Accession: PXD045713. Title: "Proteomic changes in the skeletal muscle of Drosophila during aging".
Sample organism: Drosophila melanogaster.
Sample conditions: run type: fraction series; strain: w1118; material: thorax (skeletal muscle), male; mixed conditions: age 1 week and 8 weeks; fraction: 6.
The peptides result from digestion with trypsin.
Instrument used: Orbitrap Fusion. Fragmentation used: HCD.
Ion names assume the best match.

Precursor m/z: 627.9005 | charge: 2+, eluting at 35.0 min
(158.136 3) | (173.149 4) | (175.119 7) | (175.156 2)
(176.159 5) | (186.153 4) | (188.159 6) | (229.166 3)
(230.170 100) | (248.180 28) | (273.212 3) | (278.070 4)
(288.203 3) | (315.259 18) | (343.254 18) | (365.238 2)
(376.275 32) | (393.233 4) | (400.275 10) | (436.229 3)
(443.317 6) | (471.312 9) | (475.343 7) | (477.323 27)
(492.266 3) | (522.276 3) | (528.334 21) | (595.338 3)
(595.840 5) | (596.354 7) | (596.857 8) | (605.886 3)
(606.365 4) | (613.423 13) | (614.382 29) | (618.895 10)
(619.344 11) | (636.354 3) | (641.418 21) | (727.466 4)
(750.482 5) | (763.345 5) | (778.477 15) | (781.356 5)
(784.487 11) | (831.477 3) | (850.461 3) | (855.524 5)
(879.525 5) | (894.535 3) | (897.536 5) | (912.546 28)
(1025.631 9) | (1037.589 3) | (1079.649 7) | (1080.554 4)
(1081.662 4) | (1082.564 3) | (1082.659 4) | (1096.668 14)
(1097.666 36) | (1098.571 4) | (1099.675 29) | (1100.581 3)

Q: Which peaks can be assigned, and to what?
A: 376.28: y1 +K[+229.1629], 477.32: y2 +T, 614.38: y3 +H, 727.47: y4 +I, 784.49: y5 +G, 855.52: y6 +A, 912.55: y7 +G, 343.25: b1 +[+229.1629]-I, 400.28: b2 +G, 471.31: b3 +A, 528.33: b4 +G, 641.42: b5 +I, 778.48: b6 +H, 879.53: b7 +T, 894.54: y7-H2O, 315.26: a1, 443.32: a3, 613.42: a5, 750.48: a6, 618.90: prec-H2O^2, 230.17: tag ion

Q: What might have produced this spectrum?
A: [+229.1629]-IGAGIHTK[+229.1629]
How sure: high, 99%

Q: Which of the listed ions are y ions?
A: y1, y2, y3, y4, y5, y6 and y7.

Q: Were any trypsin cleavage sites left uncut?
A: No, none.